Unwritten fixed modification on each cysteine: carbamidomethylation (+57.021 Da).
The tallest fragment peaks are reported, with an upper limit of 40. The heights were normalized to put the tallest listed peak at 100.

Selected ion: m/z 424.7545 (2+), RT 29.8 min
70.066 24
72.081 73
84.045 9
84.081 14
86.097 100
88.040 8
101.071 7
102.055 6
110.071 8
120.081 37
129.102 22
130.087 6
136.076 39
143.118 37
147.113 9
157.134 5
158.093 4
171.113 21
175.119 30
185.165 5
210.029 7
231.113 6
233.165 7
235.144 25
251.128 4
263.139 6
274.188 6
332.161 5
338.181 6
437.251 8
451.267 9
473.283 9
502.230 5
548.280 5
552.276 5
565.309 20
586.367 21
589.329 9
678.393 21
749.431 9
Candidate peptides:
* VALNLYR	99%
PTMs: none | Error: +3.4 ppm | Intensity explained: 57% | Protein match: Hikeshi-like N-terminal domain-containing protein (TGGT1_236030, S7VZL8)
Peak assignments:
* 175.119 = y1
* 338.181 = y2
* 451.267 = y3
* 565.309 = y4
* 678.393 = y5
* 749.431 = y6
* 171.113 = b2
* 158.093 = y1-NH3
* 548.280 = y4-NH3
* 143.118 = a2
* 72.081 = Imm-V
* 86.097 = Imm-L/I
* 136.076 = Imm-Y

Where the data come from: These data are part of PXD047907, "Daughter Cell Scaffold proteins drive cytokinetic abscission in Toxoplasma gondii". Species: Toxoplasma gondii GT1. The sample: material: tachyzoites. The protease used was trypsin. Spectra from Q Exactive.